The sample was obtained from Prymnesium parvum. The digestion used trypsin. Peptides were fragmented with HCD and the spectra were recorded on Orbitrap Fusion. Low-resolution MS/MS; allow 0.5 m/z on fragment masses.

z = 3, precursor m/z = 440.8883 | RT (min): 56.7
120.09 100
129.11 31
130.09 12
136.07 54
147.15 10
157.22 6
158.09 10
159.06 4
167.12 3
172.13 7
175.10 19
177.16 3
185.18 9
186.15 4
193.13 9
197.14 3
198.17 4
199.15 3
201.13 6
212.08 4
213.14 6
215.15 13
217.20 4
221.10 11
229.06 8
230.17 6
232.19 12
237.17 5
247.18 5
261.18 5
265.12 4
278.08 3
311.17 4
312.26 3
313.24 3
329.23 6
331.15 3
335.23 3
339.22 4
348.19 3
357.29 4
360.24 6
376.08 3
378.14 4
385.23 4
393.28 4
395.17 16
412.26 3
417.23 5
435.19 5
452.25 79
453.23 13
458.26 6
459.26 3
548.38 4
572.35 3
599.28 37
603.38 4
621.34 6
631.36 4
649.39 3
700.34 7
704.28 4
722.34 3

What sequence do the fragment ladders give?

The precursor ion (m/z 440.8883, charge 3+) has a neutral mass of 1319.643 Da.

With water plus a proton (19.018) as the starting point, the y ladder from the C-terminus reads:
y1 175.10: +156.08 = R
y2 232.19: +57.09 = G
y3 395.17: +162.98 = Y
y4 452.25: +57.08 = G
y5 599.28: +147.03 = F
y6 700.34: +101.06 = T
Step from the last y ion to MH+: 620.31 = a gap, left open

b series from the N-terminal end, starting value H+ (1.007):
b ion 329.23: +328.22 = a gap, left open
b ion 458.26: +129.03 = E
b ion 621.34: +163.08 = Y
b ion 722.34: +101.00 = T

The steps fix <328.22>EYTFGYGR, where a mass stands for residues that they leave open.

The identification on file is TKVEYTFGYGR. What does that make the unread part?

TKV weighs 328.211, for the gap of 328.22.
Its calculated mass is 1319.651 Da, and the precursor gives 1319.643.

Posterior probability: 99%
Ion assignments: 175.10 [y1], 232.19 [y2], 395.17 [y3], 452.25 [y4], 599.28 [y5], 700.34 [y6], 329.23 [b3], 458.26 [b4], 621.34 [b5], 722.34 [b6], 158.09 [y1-NH3], 215.15 [y2-NH3], 378.14 [y3-NH3], 213.14 [b2-NH3], 120.09 [imm F], 136.07 [imm Y], 453.23 [y4 13C]